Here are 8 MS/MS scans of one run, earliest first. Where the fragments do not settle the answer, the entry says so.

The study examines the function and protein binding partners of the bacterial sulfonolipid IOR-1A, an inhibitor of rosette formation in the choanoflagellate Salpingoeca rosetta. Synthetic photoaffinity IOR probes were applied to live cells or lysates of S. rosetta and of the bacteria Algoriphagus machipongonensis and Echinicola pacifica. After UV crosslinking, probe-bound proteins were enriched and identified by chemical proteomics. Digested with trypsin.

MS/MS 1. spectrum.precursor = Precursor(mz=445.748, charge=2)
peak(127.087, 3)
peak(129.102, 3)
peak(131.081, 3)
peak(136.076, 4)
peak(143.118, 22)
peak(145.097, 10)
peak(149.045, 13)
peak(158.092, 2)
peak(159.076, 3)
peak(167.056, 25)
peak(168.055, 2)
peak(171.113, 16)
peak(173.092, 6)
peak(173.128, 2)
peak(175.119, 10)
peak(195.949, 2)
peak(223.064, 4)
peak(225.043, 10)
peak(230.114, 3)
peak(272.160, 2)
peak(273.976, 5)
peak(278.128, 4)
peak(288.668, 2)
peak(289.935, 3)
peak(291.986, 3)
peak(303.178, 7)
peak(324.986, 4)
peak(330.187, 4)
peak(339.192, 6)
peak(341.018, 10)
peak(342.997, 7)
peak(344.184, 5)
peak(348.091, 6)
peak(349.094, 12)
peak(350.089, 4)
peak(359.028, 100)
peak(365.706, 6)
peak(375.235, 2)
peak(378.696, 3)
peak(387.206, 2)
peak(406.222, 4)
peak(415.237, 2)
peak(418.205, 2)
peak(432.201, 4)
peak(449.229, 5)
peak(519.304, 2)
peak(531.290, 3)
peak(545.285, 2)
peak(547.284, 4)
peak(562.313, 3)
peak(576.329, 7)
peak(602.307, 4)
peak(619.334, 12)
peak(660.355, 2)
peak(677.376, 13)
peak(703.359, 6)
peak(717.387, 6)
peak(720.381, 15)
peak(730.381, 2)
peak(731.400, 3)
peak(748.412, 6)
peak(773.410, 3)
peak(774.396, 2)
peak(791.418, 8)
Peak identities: 175.119 is y(1), 278.128 is y(2), 449.229 is y(3), 562.313 is y(4), 619.334 is y(5), 720.381 is y(6), 791.418 is y(7), 171.113 is b(2), 272.160 is b(3), 158.092 is y(1)-NH3, 432.201 is y(3)-NH3, 545.285 is y(4)-NH3, 602.307 is y(5)-NH3, 703.359 is y(6)-NH3, 773.410 is y(7)-H2O, 774.396 is y(7)-NH3, 387.206 is y(7)-H2O++, 143.118 is a(2), 230.114 is internal ATG
Match: VATGLK[+43.0058]CR 40%; or other 60%

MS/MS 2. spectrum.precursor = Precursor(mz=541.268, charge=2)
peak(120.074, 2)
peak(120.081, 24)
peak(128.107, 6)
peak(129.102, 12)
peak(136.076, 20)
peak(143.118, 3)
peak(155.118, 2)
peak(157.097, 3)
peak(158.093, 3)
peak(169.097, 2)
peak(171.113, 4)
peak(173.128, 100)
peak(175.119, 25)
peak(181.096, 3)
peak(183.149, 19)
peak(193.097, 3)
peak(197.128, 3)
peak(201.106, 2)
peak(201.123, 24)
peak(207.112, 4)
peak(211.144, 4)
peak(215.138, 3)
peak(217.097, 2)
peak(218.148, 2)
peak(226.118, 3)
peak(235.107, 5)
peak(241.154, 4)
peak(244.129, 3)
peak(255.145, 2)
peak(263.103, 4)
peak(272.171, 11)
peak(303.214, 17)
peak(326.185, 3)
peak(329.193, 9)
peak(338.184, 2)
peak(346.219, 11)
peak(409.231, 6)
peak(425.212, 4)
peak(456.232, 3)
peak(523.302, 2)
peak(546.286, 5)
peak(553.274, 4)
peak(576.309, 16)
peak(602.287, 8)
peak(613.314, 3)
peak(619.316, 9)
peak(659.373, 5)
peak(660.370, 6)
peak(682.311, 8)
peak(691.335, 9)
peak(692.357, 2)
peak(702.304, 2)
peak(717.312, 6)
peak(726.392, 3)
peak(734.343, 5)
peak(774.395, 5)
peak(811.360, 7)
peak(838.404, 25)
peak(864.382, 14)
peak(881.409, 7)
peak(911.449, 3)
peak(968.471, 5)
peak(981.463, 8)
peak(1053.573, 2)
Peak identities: 175.119 is y(1), 346.219 is y(2), 619.316 is y(5), 734.343 is y(6), 881.409 is y(7), 201.123 is b(2), 158.093 is y(1)-NH3, 329.193 is y(2)-NH3, 602.287 is y(5)-NH3, 717.312 is y(6)-NH3, 864.382 is y(7)-NH3, 173.128 is a(2), 235.107 is internal FD-CO, 263.103 is internal FD, 120.081 is immonium F
Match: TVFDSADK[Carbamyl]R 85%; or other 15%
Formula: C45H72N14O17 | Bonds covered: 5 of 8 | Protein match: Uncharacterized protein (PTSG_08224, F2UIC8) | Location: 114-122

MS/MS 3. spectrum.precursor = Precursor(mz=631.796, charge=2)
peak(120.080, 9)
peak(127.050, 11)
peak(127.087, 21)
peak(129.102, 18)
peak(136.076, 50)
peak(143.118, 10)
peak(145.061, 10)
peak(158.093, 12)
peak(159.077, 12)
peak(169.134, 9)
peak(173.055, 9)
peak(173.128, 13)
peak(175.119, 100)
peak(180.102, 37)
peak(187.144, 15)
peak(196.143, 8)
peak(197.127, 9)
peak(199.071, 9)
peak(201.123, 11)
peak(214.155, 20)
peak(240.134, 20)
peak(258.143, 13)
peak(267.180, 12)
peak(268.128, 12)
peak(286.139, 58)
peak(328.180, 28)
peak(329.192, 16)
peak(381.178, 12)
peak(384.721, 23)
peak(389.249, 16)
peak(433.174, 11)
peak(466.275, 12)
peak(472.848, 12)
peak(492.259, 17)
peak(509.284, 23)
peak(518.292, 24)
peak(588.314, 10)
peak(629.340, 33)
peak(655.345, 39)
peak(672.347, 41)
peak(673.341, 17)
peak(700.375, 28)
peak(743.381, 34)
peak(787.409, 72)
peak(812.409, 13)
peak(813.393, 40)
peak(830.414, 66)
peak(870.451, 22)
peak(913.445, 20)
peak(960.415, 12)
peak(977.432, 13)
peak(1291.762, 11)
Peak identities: 175.119 is y(1), 509.284 is y(3), 672.347 is y(4), 743.381 is y(5), 830.414 is y(6), 173.055 is b(2), 286.139 is b(3), 433.174 is b(4), 158.093 is y(1)-NH3, 329.192 is y(2)-NH3, 492.259 is y(3)-NH3, 812.409 is y(6)-H2O, 813.393 is y(6)-NH3, 913.445 is y(7)-CH4SO, 960.415 is y(7)-NH3, 268.128 is b(3)-H2O, 145.061 is a(2), 258.143 is a(3), 159.077 is internal SA, 136.076 is immonium Y
Match: GDLM[Oxidation]SAYYK[Carbamyl]R 90%
Formula: C54H83N15O18S | Bonds covered: 7 of 9 | Protein match: Proline iminopeptidase (PTSG_12122, F2U7N2) | Location: 171-180

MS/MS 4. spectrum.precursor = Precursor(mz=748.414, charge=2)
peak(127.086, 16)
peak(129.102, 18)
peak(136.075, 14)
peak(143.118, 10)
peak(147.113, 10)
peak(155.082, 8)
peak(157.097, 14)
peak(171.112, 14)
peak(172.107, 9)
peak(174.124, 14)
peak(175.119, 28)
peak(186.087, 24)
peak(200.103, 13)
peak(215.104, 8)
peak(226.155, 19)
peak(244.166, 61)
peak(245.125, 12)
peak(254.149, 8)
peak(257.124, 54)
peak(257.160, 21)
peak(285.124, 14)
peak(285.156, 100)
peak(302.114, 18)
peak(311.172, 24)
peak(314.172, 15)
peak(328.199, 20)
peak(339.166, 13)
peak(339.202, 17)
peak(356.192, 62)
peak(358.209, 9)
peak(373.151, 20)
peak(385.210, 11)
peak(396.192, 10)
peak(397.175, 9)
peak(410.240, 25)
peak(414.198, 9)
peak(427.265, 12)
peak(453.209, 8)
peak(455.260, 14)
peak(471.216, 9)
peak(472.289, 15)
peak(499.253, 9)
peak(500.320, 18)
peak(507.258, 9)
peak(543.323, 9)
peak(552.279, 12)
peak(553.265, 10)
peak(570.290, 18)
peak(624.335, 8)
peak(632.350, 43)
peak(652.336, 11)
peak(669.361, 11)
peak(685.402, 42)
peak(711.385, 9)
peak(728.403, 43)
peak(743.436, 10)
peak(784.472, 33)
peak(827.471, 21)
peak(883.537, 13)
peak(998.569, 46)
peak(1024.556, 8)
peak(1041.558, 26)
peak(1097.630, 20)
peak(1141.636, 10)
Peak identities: 147.113 is y(1), 244.166 is y(2), 472.289 is y(4), 543.323 is y(5), 728.403 is y(7), 827.471 is y(8), 1041.558 is y(10), 157.097 is b(2), 285.156 is b(3), 356.192 is b(4), 455.260 is b(5), 570.290 is b(6), 669.361 is b(7), 1024.556 is b(11), 226.155 is y(2)-H2O, 711.385 is y(7)-NH3, 339.166 is b(4)-NH3, 552.279 is b(6)-H2O, 553.265 is b(6)-NH3, 652.336 is b(7)-NH3, 129.102 is a(2), 257.160 is a(3), 328.199 is a(4), 427.265 is a(5), 143.118 is internal AV-CO, 171.112 is internal AV, 172.107 is internal QA-CO, 186.087 is internal GQ, 200.103 is internal QA, 215.104 is internal VD, 257.124 is internal GQA, 314.172 is internal VDV, 385.210 is internal AVDV, 414.198 is internal QAVD
Match: VGQAVDVVGQAGK[Carbamyl]PK 90%
Formula: C64H110N20O21 | Bonds covered: 11 of 14 | Protein match: Psmd2 protein (PTSG_07610, F2UH94) | Location: 834-848

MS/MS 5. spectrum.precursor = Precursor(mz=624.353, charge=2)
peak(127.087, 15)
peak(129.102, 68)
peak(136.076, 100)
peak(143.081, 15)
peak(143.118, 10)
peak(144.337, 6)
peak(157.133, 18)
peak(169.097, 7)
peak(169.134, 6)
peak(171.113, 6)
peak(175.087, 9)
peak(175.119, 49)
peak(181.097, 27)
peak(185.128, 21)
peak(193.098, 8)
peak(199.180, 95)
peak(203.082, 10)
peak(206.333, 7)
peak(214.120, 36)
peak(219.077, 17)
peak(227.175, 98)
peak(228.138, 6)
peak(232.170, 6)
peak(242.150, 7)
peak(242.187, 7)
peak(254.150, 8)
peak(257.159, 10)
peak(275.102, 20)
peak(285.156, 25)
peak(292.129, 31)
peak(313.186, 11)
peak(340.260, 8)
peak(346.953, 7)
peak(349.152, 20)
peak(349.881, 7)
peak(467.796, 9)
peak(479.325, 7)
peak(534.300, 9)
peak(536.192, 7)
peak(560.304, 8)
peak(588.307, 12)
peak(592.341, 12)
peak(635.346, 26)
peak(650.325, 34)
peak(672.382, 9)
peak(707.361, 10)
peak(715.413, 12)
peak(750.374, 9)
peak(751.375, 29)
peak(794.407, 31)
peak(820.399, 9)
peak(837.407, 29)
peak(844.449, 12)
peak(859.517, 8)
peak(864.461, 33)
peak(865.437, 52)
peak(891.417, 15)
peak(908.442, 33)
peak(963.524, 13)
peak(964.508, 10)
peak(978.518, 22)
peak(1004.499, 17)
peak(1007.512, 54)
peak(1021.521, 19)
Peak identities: 175.119 is y(1), 534.300 is y(4), 635.346 is y(5), 750.374 is y(6), 837.407 is y(7), 908.442 is y(8), 1021.521 is y(9), 227.175 is b(2), 340.260 is b(3), 891.417 is y(8)-NH3, 1004.499 is y(9)-NH3, 199.180 is a(2)
Match: LLLASDTSTK[Carbamyl]R 90%
Formula: C52H94N16O19 | Bonds covered: 7 of 10 | Protein match: DNA-directed RNA polymerase subunit beta (PTSG_08967, F2ULU0) | Location: 849-859

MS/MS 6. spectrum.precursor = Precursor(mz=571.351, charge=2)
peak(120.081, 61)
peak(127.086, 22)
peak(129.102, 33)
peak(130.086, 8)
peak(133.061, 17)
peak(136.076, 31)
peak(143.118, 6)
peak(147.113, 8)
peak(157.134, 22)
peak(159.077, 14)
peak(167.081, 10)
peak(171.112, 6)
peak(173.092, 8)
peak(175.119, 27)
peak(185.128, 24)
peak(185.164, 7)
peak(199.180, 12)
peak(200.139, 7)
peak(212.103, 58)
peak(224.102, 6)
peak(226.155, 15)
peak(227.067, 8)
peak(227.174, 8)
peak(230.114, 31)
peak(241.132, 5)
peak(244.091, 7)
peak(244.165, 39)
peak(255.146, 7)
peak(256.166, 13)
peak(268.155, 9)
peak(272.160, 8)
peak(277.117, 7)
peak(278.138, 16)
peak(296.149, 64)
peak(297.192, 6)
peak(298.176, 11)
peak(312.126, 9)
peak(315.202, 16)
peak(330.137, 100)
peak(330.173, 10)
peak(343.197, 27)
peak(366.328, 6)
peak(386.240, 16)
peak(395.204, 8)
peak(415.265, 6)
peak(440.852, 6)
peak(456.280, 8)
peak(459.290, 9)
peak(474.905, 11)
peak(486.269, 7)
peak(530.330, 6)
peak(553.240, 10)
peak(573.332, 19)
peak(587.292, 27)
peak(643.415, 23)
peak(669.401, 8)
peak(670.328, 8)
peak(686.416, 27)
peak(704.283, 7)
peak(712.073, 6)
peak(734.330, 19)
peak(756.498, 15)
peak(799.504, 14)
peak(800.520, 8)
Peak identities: 147.113 is y(1), 244.165 is y(2), 415.265 is y(3), 573.332 is y(5), 686.416 is y(6), 799.504 is y(7), 159.077 is b(2), 230.114 is b(3), 343.197 is b(4), 456.280 is b(5), 129.102 is y(1)-H2O, 130.086 is y(1)-NH3, 226.155 is y(2)-H2O, 212.103 is b(3)-H2O, 315.202 is a(4), 272.160 is internal SAL
Match: ASALILASK[Carbamyl]PK 90%
Formula: C51H92N14O15 | Bonds covered: 8 of 10 | Protein match: Ribosomal eL28/Mak16 domain-containing protein (PTSG_12140, F2U6U2) | Location: 114-124

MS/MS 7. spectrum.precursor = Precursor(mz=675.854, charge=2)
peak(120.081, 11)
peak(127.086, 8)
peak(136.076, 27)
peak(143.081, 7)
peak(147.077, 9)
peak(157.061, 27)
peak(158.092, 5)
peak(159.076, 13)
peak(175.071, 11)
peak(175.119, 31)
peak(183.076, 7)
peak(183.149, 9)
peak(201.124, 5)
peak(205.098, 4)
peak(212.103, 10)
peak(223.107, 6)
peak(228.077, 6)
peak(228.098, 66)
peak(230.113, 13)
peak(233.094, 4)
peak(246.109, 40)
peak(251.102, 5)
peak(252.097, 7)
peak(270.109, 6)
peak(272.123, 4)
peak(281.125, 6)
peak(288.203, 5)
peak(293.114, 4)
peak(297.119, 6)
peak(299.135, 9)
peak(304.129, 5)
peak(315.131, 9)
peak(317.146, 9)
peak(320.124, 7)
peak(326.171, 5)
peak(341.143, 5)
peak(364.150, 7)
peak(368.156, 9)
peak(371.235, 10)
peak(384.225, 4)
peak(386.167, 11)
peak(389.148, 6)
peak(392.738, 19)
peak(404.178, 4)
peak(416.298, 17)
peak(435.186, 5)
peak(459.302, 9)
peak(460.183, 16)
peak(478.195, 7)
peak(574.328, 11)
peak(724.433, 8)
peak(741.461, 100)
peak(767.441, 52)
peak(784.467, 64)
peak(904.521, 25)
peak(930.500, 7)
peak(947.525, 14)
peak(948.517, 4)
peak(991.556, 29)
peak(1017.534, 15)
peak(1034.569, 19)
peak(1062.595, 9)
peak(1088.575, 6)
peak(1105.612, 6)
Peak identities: 175.119 is y(1), 288.203 is y(2), 459.302 is y(3), 574.328 is y(4), 784.467 is y(6), 392.738 is y(6)++, 947.525 is y(7), 1034.569 is y(8), 175.071 is b(2), 246.109 is b(3), 317.146 is b(4), 404.178 is b(5), 158.092 is y(1)-NH3, 767.441 is y(6)-NH3, 384.225 is y(6)-NH3++, 930.500 is y(7)-NH3, 1017.534 is y(8)-NH3, 1088.575 is y(9)-NH3, 157.061 is b(2)-H2O, 228.098 is b(3)-H2O, 299.135 is b(4)-H2O, 386.167 is b(5)-H2O, 147.077 is a(2), 143.081 is internal AA, 159.076 is internal SA, 212.103 is internal SAA-H2O, 223.107 is internal SY-CO, 230.113 is internal SAA, 233.094 is internal SY-H2O, 251.102 is internal SY, 326.171 is internal PID, 136.076 is immonium Y
Match: SSAASYPIDK[Carbamyl]IR 90%
Formula: C58H95N17O20 | Bonds covered: 9 of 11 | Protein match: Elongation factor G, mitochondrial (PTSG_12775, F2UKF9) | Location: 2-13

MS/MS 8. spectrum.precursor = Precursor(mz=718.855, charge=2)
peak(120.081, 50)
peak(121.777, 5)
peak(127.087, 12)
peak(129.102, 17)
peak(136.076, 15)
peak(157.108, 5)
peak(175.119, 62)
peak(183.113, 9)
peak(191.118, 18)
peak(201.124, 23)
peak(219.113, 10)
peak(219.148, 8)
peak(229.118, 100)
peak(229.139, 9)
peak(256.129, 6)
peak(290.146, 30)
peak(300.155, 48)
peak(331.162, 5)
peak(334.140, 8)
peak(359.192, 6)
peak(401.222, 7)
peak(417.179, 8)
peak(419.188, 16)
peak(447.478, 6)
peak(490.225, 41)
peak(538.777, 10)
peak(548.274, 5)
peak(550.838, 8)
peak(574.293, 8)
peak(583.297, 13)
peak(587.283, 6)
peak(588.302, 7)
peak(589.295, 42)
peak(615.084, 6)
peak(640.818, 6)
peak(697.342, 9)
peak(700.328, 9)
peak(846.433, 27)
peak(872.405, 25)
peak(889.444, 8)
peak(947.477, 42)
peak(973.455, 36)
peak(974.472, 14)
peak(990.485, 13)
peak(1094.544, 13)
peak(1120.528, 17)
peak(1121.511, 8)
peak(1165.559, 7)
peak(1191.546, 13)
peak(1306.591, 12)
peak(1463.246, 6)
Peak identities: 175.119 is y(1), 290.146 is y(2), 419.188 is y(3), 490.225 is y(4), 589.295 is y(5), 889.444 is y(7), 990.485 is y(8), 229.118 is b(2), 300.155 is b(3), 548.274 is b(5), 947.477 is b(8), 157.108 is y(1)-H2O, 700.328 is y(6)-H2O, 872.405 is y(7)-NH3, 973.455 is y(8)-NH3, 1120.528 is y(9)-NH3, 1306.591 is y(11)-NH3, 201.124 is a(2), 191.118 is internal AF-CO, 219.113 is internal AF, 334.140 is internal DAF, 120.081 is immonium F
Match: IDAFTK[Carbamyl]EVAEDR 85%; or other 15%
Formula: C61H97N17O23 | Bonds covered: 9 of 11 | Protein match: Fascin (PTSG_05707, F2UAZ6) | Location: 117-128